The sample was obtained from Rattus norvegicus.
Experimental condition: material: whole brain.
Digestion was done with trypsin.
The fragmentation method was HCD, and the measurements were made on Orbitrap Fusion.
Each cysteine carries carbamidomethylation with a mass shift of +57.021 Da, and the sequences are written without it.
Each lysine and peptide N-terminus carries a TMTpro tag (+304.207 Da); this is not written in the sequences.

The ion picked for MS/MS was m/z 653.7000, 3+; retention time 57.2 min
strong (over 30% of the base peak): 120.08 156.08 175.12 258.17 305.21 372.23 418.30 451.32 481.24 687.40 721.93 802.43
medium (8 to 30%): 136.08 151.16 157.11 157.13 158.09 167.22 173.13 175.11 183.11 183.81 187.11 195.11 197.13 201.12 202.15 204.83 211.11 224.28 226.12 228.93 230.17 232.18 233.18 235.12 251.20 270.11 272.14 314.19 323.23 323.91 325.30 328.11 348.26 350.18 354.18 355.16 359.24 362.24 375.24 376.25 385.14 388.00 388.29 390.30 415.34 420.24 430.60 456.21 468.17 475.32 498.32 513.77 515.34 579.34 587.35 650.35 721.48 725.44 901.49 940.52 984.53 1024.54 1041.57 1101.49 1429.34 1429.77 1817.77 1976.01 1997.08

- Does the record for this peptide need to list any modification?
  No, none.

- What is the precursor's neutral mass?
  (m/z − 1.00728) × 3 = 1958.078 Da.

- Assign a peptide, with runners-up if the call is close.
    LGPDDVTVDIDAIRR, probability 99%

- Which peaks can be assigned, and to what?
  157.11 y_1-H2O; 158.09 y_1-NH3; 175.12 y_1; 258.17 y_4(2+); 270.11 internal GPD; 305.21 intact tag; 314.19 y_2-NH3; 328.11 internal PDD; 372.23 y_6(2+); 385.14 internal GPDD; 390.30 a_1; 418.30 b_1; 475.32 b_2; 498.32 y_4-NH3; 515.34 y_4; 579.34 y_10(2+); 687.40 b_4; 725.44 y_6-H2O; 802.43 b_5; 901.49 b_6; 940.52 y_8-NH3; 984.53 b_7-H2O; 1041.57 y_9-NH3

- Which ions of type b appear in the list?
  b1, b2, b4, b5 and b6.

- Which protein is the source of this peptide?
  Ubiquitin-protein ligase E3A (Ube3a, A0ABK0L068), residues 220 to 234; number of other genes with the same peptide: 1.

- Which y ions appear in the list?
  y1, y4, y6 and y10.